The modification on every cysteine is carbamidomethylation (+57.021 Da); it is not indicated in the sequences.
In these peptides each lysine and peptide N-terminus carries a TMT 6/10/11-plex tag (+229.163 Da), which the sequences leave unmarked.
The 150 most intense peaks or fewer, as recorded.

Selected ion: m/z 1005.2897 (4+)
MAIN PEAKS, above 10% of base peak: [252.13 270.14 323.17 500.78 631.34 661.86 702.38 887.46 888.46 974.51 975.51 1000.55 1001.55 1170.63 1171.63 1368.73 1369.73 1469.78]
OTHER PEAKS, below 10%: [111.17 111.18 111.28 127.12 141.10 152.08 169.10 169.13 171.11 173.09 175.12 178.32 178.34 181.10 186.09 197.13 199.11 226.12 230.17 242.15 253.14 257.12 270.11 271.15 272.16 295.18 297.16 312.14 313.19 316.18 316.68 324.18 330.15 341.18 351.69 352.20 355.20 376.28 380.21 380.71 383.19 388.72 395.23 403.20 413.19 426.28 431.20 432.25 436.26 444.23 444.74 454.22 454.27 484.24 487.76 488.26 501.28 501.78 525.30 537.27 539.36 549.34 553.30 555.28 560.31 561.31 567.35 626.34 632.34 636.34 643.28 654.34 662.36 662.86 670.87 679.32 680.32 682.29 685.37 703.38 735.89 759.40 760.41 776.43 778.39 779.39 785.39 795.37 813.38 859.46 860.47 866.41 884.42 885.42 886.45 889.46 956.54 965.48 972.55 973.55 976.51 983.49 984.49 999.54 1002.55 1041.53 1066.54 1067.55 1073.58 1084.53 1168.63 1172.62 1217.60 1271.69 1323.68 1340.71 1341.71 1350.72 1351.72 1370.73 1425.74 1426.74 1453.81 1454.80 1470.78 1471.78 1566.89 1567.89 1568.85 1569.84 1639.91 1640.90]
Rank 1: AMQAAGQIPATALLPTMTPDGLAVTPTPVPVVGSQMTR, 0.99
PTMs: only the fixed ones
Elemental formula: C173[13C]4H298N45[15N]O53S3
Monoisotopic mass: 4017.1304 Da
Precursor error: -0.2 ppm
Backbone bonds with an ion: 21 of 37
Protein match: Splicing factor U2AF 65 kDa subunit (U2AF2, P26368)
Taxon: Homo sapiens
Order taken from the database: A1-M2, P9-A10, T11-A12, P15-A23, P30-V31, G33-T37
Peak assignments: b8 = 1000.55 | b7 = 887.46 | b8 iso1 = 1001.55 | y13 = 1368.73 | y9 = 974.51 | int PAT-18 = 252.13 | y13 iso1 = 1369.73 | b7 iso1 = 888.46 | y11 = 1170.63 | b5 = 702.38 | b4 = 631.34 | y9 iso1 = 975.51 | y14 = 1469.78 | y11 iso1 = 1171.63 | int PAT = 270.14 | int PATA = 341.18 | y14 iso1 = 1470.78 | y13 iso2 = 1370.73 | y9^2+ = 487.76 | y7 = 778.39 | b8 iso2 = 1002.55 | y6 = 679.32 | int PV-28 = 169.13 | int PT = 199.11 | y15 = 1568.85 | int PTMT = 431.20 | int PATAL = 454.27 | b6 = 759.40 | b3 = 560.31 | y12^2+ = 636.34 | int PATALL = 567.35 | int PV = 197.13 | int GL = 171.11 | b14 = 1566.89 | int PA = 169.10 | int PDG = 270.11 | b7 iso2 = 889.46 | int PTPV = 395.23 | int PDGLAV = 553.30 | a7 = 859.46 | y14 iso2 = 1471.78 | a8 = 972.55 | int PT-18 = 181.10 | b4 iso1 = 632.34 | b5 iso1 = 703.38 | b14 iso1 = 1567.89 | y13-18 = 1350.72 | y9^2+ iso1 = 488.26 | int PDGL = 383.19 | y9 iso2 = 976.51 | b13 = 1453.81 | y12 = 1271.69 | int GQ = 186.09 | int PAT-18 iso1 = 253.14 | b12 = 1340.71 | int PTM = 330.15 | y10 = 1073.58 | b12 iso1 = 1341.71 | a8 iso1 = 973.55 | int PA-28 = 141.10 | int PTM-18 = 312.14 | b13 iso1 = 1454.80 | y13-18 iso1 = 1351.72 | b2 = 432.25 | b6 iso1 = 760.41 | a7 iso1 = 860.47 | int QI = 242.15 | int PTMTPD = 643.28 | y7 iso1 = 779.39 | b3 iso1 = 561.31 | int AVT = 272.16 | y6 iso1 = 680.32 | int PVPVVG = 549.34 | b10 = 1168.63 | y1 = 175.12 | int AGQ = 257.12 | int AT = 173.09 | tag reporter = 127.12 | int PAT iso1 = 271.15 | tag ion = 230.17

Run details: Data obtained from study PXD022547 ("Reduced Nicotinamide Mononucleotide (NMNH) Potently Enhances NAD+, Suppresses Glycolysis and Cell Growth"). The sample was sourced from Homo sapiens. Protease: trypsin. Tandem mass spectra were obtained on Orbitrap Fusion Lumos by means of HCD fragmentation.